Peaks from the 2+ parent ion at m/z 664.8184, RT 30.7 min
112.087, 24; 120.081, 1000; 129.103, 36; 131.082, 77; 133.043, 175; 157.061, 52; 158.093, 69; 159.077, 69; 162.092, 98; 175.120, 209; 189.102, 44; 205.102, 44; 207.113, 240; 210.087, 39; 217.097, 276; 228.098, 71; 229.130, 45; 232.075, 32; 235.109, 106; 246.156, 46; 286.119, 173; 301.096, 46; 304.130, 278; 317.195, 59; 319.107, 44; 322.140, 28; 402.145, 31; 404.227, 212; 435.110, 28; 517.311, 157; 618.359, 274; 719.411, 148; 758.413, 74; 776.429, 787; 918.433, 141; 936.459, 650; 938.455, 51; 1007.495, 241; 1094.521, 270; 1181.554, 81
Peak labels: R-NH3 immonium at 112.09, F immonium at 120.08, internal SA-CO at 131.08, C(cam) immonium at 133.04, y1-NH3+ at 158.09, internal SA at 159.08, y1+ at 175.12, a2+ at 207.11, b2-H2O+ at 217.10, y2-NH3+ at 229.13, internal AC(cam) at 232.08, b2+ at 235.11, y2+ at 246.16, internal SAC(cam)-H2O at 301.10, b3-H2O+ at 304.13, y3+ at 317.20, internal SAC(cam) at 319.11, b3+ at 322.14, y4+ at 404.23, y5+ at 517.31, y6+ at 618.36, y7+ at 719.41, y8-H2O+ at 758.41, y8+ at 776.43, y9+ at 936.46, y10+ at 1007.50, y11+ at 1094.52, y12+ at 1181.55
Candidates:
1) FSSAC(cam)GTTLSAAR | 99%
PTMs: carbamidomethylation on C5; Chemical formula: C54H89N17O20S; Mass error: +2.4 ppm; Explained intensity: 88%; Cleavages seen: 12 of 12; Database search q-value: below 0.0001; From protein: Probable membrane transporter protein (HMPREF9195_01360, A0AA87NRZ5); Observed mass: 1327.622 Da

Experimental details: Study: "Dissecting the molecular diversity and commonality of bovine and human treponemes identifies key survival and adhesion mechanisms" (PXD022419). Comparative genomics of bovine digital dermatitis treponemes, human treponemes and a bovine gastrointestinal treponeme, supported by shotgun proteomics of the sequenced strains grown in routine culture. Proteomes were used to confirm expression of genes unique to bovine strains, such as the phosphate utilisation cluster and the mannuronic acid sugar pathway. Sample conditions: material: cell pellet. The sample was digested using trypsin. Instrument = Q Exactive.